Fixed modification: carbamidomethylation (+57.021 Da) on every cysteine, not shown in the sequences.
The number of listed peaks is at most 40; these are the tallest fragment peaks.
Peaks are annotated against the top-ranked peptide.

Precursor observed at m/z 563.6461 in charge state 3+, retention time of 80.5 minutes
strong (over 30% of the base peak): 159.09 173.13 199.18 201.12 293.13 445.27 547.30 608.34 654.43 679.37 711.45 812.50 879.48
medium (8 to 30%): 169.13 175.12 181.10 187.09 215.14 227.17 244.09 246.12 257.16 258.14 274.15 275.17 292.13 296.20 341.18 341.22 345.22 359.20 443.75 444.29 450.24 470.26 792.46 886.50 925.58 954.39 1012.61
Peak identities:
m/z 275.17: y2
m/z 445.27: y4
m/z 608.34: y5
m/z 679.37: y6
m/z 792.46: y7
m/z 879.48: y8
m/z 450.24: y13^3+
m/z 227.17: b2
m/z 341.22: b3
m/z 470.26: b4
m/z 257.16: y2-H2O
m/z 258.14: y2-NH3
m/z 199.18: a2
m/z 292.13: internal AYG
m/z 341.18: internal PTAA
Proposed peptides:
1) IINEPTAASLAYGLQK [0.99]
Modifications: none
Monoisotopic mass: 1687.9145 Da
Intensity explained: 37%
Cleavages seen: 9 of 15
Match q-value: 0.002

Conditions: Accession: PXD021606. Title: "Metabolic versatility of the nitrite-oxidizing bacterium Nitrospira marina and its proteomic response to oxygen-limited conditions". organism=Nitrospira marina Nb-295. The sample: strain: Nb-295; material: cells. The proteins underwent trypsin digestion. Instrument: Q Exactive.